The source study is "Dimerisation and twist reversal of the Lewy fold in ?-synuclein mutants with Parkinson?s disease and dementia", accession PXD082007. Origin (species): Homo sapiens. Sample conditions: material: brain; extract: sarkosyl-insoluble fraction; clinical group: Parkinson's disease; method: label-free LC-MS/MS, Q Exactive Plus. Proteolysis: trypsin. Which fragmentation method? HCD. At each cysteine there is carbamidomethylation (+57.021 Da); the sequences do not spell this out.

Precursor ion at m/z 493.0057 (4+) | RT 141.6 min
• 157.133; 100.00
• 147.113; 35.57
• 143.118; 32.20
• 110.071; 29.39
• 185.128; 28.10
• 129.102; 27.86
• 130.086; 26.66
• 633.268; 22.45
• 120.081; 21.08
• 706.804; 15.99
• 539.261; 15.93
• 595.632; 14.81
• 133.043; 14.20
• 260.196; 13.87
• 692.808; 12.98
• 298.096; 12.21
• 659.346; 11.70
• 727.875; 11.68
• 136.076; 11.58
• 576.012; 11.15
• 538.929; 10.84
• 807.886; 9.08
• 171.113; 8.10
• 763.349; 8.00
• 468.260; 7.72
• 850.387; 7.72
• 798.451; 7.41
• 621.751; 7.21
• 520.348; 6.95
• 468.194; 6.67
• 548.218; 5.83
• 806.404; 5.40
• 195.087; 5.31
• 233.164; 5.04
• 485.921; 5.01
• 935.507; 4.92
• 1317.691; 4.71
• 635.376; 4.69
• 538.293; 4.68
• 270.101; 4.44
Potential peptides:
  ALAVCHGPLDHYDFLIK (0.99)
Modifications: only the fixed ones
Chemical formula: C91H137N23O24S
Mass error: +0.5 ppm
Intensity explained: 79%
Protein: AFG1-like ATPase (AFG1L, Q8WV93)
Position in protein: 68-84
Organism: Homo sapiens
Residues the ladder does not order: A1-L2, A3-V4, G7-P8, L9-D10, H11-Y12, F14-L15
What each peak is:
| m/z | ion |
|---|---|
| 110.071 | immonium H |
| 120.081 | immonium F |
| 129.102 | y1-H2O |
| 130.086 | y1-NH3 |
| 133.043 | immonium C(cam) |
| 136.076 | immonium Y |
| 143.118 | internal-AV-CO |
| 147.113 | y1 |
| 157.133 | a2 |
| 171.113 | internal-AV |
| 185.128 | b2 |
| 195.087 | internal-HG |
| 260.196 | y2 |
| 270.101 | internal-CH-CO |
| 298.096 | internal-CH |
| 520.348 | y4 |
| 538.929 | y13+++ |
| 539.261 | y13+++ iso1 |
| 595.632 | y15+++ |
| 635.376 | y5 |
| 659.346 | y11++ |
| 727.875 | y12++ |
| 806.404 | b8 |
| 807.886 | y13++ |
| 935.507 | y7 |
| 1317.691 | y11 |